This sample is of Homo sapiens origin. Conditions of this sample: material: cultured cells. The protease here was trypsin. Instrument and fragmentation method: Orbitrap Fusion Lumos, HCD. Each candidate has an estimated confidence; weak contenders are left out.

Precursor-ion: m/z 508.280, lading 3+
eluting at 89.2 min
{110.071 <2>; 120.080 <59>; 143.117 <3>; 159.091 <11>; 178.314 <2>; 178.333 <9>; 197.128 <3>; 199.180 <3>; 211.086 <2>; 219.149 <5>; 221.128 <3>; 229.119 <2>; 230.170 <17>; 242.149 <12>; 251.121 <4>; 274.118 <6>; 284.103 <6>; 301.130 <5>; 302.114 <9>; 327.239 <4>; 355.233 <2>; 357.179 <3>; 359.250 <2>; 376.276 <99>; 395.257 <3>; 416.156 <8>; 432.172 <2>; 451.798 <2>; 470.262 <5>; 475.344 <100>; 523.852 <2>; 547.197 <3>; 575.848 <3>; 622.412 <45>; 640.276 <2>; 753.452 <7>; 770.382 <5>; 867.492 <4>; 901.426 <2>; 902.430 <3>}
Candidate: AGLIDWNMFVK(tmt), 0.99
Modified residues: a TMT 6/10/11-plex tag on K11
Molecular formula: C69[13C]4H112N15[15N]O17S
Share of listed intensity explained: 87%
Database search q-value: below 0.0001
Organism: Homo sapiens
Order not shown by the fragments: A1-L3
Peak labels:
y2 475.34
y1 376.28
imm F 120.08
y3 622.41
cleaved tag 230.17
b3 242.15
imm W 159.09
internal-DW 302.11
internal-DWN 416.16
y4 753.45
internal-DW-CO 274.12
b5 470.26
internal-WN 301.13
b7 770.38
y5 867.49
a4 327.24
internal-DWNM 547.20
y1-NH3 359.25
b4 355.23
internal-ID 229.12
b8 901.43
internal-WNM 432.17